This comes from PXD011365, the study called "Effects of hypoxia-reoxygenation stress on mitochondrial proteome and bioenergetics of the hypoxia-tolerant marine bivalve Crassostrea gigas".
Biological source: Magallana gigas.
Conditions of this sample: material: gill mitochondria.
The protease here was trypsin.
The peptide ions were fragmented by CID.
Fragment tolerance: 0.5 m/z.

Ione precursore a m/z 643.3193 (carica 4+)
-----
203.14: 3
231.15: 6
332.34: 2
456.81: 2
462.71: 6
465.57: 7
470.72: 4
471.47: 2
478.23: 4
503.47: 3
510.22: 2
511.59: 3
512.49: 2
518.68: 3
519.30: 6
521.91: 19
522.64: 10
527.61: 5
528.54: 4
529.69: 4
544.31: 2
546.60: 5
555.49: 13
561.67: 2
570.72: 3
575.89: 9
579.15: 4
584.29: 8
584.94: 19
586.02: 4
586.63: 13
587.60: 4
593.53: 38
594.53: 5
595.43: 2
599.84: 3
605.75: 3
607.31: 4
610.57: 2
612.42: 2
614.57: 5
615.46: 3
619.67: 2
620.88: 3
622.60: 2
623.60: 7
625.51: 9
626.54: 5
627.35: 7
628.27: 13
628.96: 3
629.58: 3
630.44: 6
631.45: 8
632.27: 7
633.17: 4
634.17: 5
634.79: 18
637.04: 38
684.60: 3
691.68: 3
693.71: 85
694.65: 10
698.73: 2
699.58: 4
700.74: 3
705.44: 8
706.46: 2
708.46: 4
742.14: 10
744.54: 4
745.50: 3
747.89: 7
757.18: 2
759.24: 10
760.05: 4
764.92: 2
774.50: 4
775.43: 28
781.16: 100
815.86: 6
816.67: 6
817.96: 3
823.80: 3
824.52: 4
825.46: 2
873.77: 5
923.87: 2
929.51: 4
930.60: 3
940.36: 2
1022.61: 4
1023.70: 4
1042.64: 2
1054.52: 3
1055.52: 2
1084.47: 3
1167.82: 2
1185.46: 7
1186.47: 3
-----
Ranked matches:
1. TEVQHETDNMITEINALQEAKR 0.99
PTMs: none | Chemical formula: C106H176N32O40S | Mass error: +1.5 ppm | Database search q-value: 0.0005 | Observed mass: 2569.248 Da
Assignments:
y20^3	781.16
y12^2	693.71
b10^2	593.53
y11^2	637.04
y9^2	521.91
y10^2	586.63
y11-H2O^2 or y11-NH3^2	628.27
y13^2	759.24
b10-H2O^2	584.29
y5	631.45
b10	1185.46
b2	231.15
y8	929.51
y6	744.54
b9	1054.52
b10 13C	1186.47
a2	203.14
b8	940.36
y9	1042.64
b9 13C	1055.52